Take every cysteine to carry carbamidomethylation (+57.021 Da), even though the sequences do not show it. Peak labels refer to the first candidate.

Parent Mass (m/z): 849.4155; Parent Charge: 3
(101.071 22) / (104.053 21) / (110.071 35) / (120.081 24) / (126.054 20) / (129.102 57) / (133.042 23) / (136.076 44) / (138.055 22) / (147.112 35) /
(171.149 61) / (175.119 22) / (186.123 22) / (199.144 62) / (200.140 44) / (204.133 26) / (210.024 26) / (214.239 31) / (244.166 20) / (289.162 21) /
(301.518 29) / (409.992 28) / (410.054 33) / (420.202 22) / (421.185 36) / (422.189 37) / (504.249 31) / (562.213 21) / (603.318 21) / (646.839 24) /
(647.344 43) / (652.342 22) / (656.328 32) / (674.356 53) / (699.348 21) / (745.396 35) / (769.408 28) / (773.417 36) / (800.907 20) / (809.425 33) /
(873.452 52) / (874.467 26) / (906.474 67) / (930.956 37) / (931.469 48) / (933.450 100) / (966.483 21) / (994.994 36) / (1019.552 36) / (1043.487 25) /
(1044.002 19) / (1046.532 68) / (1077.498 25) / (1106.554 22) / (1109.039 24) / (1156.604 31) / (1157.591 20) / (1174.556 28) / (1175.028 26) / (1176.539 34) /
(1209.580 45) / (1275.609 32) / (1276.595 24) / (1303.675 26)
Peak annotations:
* 175.119 = y1 +R
* 289.162 = y3 +GG
* 420.202 = y4 +M
* 656.328 = y6 +HV
* 769.408 = y7 +L
* 906.474 = y8 +H
* 1019.552 = y9 +I
* 1156.604 = y10 +H
* 1303.675 = y11 +F
* 652.342 = y11^2
* 745.396 = y13^2 +SV
* 809.425 = y14^2 +Q
* 873.452 = y16^2 +GA
* 930.956 = y17^2 +D
* 966.483 = y18^2 +A
* 994.994 = y19^2 +G
* 1109.039 = y21^2 +NN
* 1174.556 = y22^2 +M
* 199.144 = b2 +VV
* 800.907 = y14-NH3^2
* 1043.487 = y20-NH3^2
* 171.149 = a2
* 101.071 = immonium Q
* 104.053 = immonium M
* 110.071 = immonium H
* 120.081 = immonium F
Putative IDs:
1. VVMNNGADGAQSVFHIHLHVMGGR [0.90]
Monoisotopic mass: 2545.2431 Da
Bond coverage: 17 of 23
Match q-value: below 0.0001

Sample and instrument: The sample material stems from Dreissena rostriformis bugensis. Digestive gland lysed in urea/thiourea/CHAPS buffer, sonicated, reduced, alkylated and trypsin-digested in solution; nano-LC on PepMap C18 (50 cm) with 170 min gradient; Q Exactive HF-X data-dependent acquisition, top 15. Experimental condition: material: digestive gland. Digestion was done with trypsin. The spectra were recorded on Q Exactive HF-X.